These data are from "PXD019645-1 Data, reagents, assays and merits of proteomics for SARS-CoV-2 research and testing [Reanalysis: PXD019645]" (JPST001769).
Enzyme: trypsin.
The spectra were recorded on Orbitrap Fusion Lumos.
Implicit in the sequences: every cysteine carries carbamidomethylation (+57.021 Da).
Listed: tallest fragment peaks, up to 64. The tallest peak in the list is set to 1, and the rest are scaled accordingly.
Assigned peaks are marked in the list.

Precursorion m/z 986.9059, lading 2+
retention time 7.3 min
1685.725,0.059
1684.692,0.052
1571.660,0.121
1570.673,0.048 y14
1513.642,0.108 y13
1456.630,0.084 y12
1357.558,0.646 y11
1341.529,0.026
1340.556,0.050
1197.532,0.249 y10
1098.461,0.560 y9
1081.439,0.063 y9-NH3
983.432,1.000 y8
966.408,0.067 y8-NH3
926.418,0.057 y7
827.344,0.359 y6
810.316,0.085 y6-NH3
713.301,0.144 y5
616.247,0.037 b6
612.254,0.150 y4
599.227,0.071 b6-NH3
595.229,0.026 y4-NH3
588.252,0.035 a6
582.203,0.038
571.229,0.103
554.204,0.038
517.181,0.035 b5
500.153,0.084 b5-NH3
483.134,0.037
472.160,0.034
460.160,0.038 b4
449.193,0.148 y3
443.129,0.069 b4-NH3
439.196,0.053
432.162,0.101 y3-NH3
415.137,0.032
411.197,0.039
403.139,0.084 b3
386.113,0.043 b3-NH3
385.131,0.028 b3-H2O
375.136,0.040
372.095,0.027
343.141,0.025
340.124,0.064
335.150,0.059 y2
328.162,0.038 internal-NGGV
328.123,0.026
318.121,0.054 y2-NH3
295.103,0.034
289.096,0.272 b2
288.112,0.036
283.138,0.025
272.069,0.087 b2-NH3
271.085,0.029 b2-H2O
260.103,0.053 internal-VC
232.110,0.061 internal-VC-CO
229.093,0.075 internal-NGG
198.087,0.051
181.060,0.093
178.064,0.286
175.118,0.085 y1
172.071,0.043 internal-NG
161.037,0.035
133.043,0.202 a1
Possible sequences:
* CQNGGVCVDGVNTYNCR - high
Modifications: only the fixed ones | Molecular formula: C76H121N27O29S3 | Theoretical neutral mass: 1971.7986 Da | Intensity explained: 79% | Bond coverage: 15 of 16